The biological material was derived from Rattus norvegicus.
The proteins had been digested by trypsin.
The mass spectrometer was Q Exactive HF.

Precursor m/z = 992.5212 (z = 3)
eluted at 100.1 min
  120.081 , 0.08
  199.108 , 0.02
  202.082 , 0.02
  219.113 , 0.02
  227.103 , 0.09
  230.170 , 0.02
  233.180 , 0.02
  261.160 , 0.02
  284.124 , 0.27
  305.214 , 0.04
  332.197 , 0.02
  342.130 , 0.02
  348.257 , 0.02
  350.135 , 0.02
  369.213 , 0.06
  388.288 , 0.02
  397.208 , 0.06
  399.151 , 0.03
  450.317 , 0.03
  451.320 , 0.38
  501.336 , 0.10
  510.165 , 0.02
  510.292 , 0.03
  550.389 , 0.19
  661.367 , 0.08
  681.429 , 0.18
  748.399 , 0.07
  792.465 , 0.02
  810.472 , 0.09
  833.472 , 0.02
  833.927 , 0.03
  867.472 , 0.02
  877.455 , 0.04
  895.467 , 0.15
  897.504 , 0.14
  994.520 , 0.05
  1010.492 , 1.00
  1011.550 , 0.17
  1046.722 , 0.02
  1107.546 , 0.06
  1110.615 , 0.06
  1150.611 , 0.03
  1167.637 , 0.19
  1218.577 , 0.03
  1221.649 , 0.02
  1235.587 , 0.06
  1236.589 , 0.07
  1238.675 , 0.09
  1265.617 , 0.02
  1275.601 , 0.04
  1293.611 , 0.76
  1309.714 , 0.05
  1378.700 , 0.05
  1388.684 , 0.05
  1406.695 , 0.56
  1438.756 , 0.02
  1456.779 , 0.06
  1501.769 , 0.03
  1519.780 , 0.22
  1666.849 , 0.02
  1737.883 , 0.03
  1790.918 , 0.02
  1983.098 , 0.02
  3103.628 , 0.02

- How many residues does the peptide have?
  22 amino acid residues.

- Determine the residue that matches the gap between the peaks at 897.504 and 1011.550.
  Gap of 114.046 observed, consistent with residue mass 114.043 for asparagine (N).

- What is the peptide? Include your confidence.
  - (+304.21)-PVC(+57.02)SFDPEGLIFAAGVNSEMVK(+304.21), high, 99%

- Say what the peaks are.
  120.081 [imm. F]; 199.108 [int. PE-CO]; 202.082 [int. NS]; 219.113 [int. FA]; 227.103 [int. PE]; 261.160 [int. IF]; 284.124 [int. PEG]; 305.214 [cleaved tag]; 332.197 [int. IFA]; 342.130 [int. DPE]; 350.135 [int. SFD]; 397.208 [int. PEGL]; 399.151 [int. DPEG]; 451.320 [y1]; 501.336 [b2]; 510.165 [int. C(+57.02)SFD]; 510.292 [int. PEGLI]; 550.389 [y2]; 661.367 [b3]; 681.429 [y3]; 748.399 [b4]; 792.465 [y4-H2O]; 810.472 [y4]; 833.472 [y13-NH3 2+]; 867.472 [a5]; 877.455 [b5-H2O]; 895.467 [b5]; 897.504 [y5]; 994.520 [y6-NH3]; 1010.492 [b6]; 1011.550 [y6]; 1107.546 [b7]; 1110.615 [y7]; 1150.611 [y8-NH3]; 1167.637 [y8]; 1218.577 [b8-H2O]; 1221.649 [y9-NH3]; 1236.589 [b8]; 1238.675 [y9]; 1265.617 [a9]; 1275.601 [b9-H2O]; 1293.611 [b9]; 1309.714 [y10]; 1378.700 [a10]; 1388.684 [b10-H2O]; 1406.695 [b10]; 1438.756 [y11-H2O]; 1456.779 [y11]; 1501.769 [b11-H2O]; 1519.780 [b11]; 1666.849 [b12]; 1737.883 [b13]; 1790.918 [b14-H2O]

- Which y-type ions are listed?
  y1, y2, y3, y4, y5, y6, y7, y8, y9, y10 and y11.